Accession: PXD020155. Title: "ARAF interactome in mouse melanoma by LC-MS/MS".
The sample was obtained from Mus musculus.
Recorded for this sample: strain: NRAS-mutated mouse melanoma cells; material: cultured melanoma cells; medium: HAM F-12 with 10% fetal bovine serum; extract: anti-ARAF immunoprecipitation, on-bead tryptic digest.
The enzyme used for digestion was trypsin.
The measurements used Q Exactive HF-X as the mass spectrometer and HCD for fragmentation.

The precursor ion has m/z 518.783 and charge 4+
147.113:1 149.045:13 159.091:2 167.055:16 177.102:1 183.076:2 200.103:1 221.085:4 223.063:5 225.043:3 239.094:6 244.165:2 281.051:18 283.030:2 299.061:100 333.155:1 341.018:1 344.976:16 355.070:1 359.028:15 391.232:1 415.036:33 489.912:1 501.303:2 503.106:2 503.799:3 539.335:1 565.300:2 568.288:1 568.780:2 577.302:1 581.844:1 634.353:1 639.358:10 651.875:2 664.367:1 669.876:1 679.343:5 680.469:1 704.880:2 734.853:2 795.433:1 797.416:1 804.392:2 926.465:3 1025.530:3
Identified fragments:
147.11 → y1 +K
565.30 → y5
664.37 → y6 +V
503.80 → b10++
581.84 → b12++ +VG
639.36 → b13++ +D
704.88 → b14++ +M
501.30 → y5-CH4SO
Candidate sequences:
  GRLNRLPAAGVGDMVM(ox)ATVK (90%)
Explained intensity: 8%
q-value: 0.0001
Protein match: Large ribosomal subunit protein uL14 (Rpl23, P62830)
Residues: 47-66
Measured neutral mass: 2071.103 Da
Likely also present: AQGFQVEYKDFPK (3+), giving b2 200.10, y2 244.17, y3 391.23, y5 634.35, y6 797.42, y7 926.47, y8 1025.53